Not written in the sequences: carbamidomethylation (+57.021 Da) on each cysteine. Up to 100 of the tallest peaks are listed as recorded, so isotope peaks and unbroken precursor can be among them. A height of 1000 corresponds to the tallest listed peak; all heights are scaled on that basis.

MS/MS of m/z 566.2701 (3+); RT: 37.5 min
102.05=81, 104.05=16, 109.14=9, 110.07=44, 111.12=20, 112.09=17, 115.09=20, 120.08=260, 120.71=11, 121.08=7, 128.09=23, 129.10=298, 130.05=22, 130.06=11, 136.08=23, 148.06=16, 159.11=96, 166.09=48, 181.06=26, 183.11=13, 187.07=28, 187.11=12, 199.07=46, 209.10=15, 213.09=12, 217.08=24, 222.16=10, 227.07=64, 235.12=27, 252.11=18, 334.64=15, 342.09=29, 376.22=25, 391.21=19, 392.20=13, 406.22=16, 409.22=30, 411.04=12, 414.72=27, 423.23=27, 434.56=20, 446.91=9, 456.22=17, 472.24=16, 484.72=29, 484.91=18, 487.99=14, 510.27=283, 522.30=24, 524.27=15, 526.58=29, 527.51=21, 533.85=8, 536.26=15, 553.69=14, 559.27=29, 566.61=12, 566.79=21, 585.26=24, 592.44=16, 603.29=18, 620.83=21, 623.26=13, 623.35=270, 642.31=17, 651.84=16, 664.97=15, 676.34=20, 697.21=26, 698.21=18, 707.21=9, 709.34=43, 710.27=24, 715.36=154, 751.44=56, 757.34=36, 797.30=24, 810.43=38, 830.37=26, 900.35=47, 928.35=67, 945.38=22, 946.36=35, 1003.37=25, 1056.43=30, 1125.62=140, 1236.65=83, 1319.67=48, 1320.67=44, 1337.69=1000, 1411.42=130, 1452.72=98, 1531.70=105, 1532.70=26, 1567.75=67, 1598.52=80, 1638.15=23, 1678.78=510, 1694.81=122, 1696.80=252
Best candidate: EDDPDRSMKLSFRT
Confidence: secure
Alternatives: none
Elemental formula: C70H113N21O26S; Bonds covered: 9 of 13; Protein match: Chromogranin-A (Chga, P26339); Residues: 377-390; Observed mass: 1695.788 Da
Peak annotations: 102.05 a1, 104.05 immonium M, 112.09 immonium R-NH3, 120.08 immonium F, 121.08 immonium F isotope, 213.09 internal DP, 217.08 a2, 227.07 b2-H2O, 342.09 b3-H2O, 376.22 y6++, 391.21 internal SFR, 423.23 y3, 456.22 internal PDRS, 484.91 y12+++, 510.27 y4, 585.26 b10-H2O++, 620.83 y10++, 623.35 y5, 710.27 b6-H2O, 715.36 internal PDRSMK, 751.44 y6, 797.30 b7-H2O, 928.35 b8-H2O, 946.36 b8, 1056.43 b9-H2O, 1125.62 y9, 1319.67 y11-H2O, 1320.67 y11-H2O isotope, 1337.69 y11, 1452.72 y12, 1567.75 y13

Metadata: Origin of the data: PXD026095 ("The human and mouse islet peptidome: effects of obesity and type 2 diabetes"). Organisms in this study: Homo sapiens and Mus musculus. The study characterises the peptidome of human and mouse pancreatic islets and how obesity and type 2 diabetes affect it, including how much GLP-1 islets make. Islets from high fat diet and chow-fed mice and from nondiabetic and type 2 diabetic donors were compared, together with sorted mouse alpha, beta and delta cells, mouse islet incubation supernatants and plasma from diabetic and control subjects. The peptides were analyzed without enzymatic digestion. MS instrument: Q Exactive.